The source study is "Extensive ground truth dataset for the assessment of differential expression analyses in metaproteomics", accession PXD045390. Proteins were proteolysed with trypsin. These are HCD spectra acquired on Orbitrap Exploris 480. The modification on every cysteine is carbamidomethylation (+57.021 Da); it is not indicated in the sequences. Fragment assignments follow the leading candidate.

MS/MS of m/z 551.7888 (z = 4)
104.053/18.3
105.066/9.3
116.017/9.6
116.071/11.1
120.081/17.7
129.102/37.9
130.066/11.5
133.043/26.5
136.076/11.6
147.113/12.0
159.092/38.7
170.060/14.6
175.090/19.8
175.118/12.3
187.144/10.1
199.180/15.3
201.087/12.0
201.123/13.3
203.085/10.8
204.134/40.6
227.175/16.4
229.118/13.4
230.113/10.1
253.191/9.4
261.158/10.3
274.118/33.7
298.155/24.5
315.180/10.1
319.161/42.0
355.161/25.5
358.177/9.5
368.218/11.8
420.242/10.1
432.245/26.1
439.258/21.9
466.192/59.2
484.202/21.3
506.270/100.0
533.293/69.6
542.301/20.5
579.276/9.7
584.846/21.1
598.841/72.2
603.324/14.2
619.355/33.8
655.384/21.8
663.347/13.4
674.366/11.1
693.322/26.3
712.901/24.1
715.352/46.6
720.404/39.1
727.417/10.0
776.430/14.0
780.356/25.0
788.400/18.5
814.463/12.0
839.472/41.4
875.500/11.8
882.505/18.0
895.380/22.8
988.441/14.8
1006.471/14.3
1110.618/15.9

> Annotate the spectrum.
y1 +K = 147.11, y2 +G = 204.13, y3 +D = 319.16, y4 +I = 432.25, y5 +T = 533.29, y6 +C = 693.32, y7 +S = 780.36, y8 +D = 895.38, b2 +WK = 315.18, b9^2 = 542.30, b10^2 +L = 598.84, b11^2 +L = 655.38, b12^2 +D = 712.90, y1-H2O = 129.10, b2-NH3 = 298.16, immonium C(cam) = 133.04, immonium W = 159.09

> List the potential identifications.
* WKDIIRPSSLLDSCTIDGK (99%)

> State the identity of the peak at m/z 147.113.
The ion at m/z 147.113 is y1, corresponding to the last residue (K), charge 1+.